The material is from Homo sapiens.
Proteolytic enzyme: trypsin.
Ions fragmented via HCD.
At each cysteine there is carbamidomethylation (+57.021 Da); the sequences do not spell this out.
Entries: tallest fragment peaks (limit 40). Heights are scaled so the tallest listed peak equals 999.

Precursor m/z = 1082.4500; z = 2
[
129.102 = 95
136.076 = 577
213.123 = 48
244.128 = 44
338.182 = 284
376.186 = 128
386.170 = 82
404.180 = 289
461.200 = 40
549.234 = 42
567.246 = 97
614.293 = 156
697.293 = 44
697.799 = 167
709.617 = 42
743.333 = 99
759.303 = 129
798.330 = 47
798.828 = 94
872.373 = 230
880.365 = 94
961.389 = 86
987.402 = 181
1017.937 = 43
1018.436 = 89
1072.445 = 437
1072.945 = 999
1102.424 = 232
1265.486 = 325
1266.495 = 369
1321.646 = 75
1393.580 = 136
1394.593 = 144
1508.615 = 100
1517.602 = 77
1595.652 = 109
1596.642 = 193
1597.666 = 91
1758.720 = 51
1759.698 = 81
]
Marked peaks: {"immonium Y": 136.076, "DK internal": 244.128, "y(2)": 338.182, "y(4)": 614.293, "y(10) 2+": 697.293, "y(5)": 743.333, "y(12) 2+": 798.330, "y(6)": 872.373, "y(14) 2+": 961.389, "y(7)": 987.402, "y(15) 2+": 1017.937, "y(15) 2+ M+1": 1018.436, "y(8)": 1102.424, "y(9)": 1265.486, "y(9) M+1": 1266.495, "y(10)": 1393.580, "y(10) M+1": 1394.593, "y(11)": 1508.615, "y(12)": 1595.652, "y(12) M+1": 1596.642, "y(13)": 1758.720}
Potential peptides:
  Q(+0.98)IYYSDKYDDEEFEYR (0.75)
  QIYYSDKYDDEEFEYR selected as M+1 (0.25)
A deamidated peptide is hard to tell from a heavier isotope of the unmodified one.
Protein match: Cyclin-dependent kinases regulatory subunit 1 (CKS1B, P61024) | Protein's organism: Homo sapiens | Observed mass: 2162.885 Da